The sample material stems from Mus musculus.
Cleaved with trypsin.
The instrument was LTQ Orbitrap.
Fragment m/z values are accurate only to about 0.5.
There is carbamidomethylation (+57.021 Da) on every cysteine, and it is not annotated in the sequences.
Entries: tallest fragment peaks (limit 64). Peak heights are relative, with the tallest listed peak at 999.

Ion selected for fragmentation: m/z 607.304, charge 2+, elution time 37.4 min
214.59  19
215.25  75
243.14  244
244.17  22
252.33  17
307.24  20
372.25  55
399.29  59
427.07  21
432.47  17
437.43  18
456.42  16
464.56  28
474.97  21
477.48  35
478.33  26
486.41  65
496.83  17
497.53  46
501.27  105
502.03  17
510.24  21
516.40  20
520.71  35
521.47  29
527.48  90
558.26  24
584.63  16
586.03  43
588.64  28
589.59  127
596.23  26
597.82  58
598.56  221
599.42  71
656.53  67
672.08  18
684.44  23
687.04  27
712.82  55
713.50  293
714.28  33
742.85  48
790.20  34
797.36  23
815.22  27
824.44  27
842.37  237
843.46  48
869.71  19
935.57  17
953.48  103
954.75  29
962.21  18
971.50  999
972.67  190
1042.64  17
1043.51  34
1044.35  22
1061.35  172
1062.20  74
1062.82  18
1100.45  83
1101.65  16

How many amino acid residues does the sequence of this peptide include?
Residues: 10.

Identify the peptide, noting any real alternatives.
LEEEGEQFVK(+6.02)
Match probability: 99%

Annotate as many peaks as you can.
a2 = 215.25, b2 = 243.14, b3 = 372.25, y3 = 399.29, y8++ = 486.41, b4 = 501.27, y4-NH3 = 510.24, y4 = 527.48, b5 = 558.26, precursor-H2O++ = 598.56, y5 = 656.53, y6 = 713.50, b7-H2O = 797.36, b7 = 815.22, y7-H2O = 824.44, y7 = 842.37, y7 isotope = 843.46, y8-H2O = 953.48, y8 = 971.50, y8 isotope = 972.67, b9-H2O = 1043.51, b9 = 1061.35, b9 isotope = 1062.20, y9 = 1100.45, y9 isotope = 1101.65